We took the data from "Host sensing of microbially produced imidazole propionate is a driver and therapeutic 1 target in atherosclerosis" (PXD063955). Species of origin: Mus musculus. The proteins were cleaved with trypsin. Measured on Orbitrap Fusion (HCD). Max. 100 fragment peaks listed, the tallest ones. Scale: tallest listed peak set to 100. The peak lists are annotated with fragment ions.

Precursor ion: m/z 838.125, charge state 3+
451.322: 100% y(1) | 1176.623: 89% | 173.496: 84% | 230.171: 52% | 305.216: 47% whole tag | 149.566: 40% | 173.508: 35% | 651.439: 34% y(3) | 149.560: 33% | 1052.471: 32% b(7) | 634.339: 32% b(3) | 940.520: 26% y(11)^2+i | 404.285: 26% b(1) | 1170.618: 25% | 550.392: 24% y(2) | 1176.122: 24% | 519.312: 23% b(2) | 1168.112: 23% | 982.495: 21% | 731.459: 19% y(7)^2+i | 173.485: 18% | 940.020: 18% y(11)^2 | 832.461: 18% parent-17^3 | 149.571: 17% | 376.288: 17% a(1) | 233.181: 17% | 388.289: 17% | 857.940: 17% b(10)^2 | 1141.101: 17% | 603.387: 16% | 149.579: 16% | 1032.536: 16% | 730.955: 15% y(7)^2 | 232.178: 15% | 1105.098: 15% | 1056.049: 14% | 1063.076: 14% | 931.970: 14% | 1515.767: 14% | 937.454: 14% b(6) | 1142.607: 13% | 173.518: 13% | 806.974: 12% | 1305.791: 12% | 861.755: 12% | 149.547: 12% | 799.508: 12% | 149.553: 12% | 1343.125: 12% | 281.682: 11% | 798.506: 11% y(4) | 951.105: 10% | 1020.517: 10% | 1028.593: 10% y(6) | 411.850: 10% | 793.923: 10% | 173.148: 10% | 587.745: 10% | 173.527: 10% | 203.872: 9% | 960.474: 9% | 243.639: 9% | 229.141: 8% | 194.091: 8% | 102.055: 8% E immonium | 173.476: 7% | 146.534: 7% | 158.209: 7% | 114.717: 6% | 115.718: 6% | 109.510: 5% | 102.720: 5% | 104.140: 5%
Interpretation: [TMTpro]-VDDSSEDK[TMTpro]TEFTVK[TMTpro]
Probability correct: 99%
Alternative assignments: none in contention
Mods: a TMTpro tag on the N-terminus, a TMTpro tag on K8 and a TMTpro tag on K14
Molecular formula: C91[13C]21H181N19[15N]6O38
Theoretical neutral mass: 2511.3526 Da
Share of listed intensity explained: 35%
Source protein: Alanine--tRNA ligase, cytoplasmic (Aars1, Q8BGQ7)
Location: 551-564
Residues the ladder does not order: S4-E6, T9-E10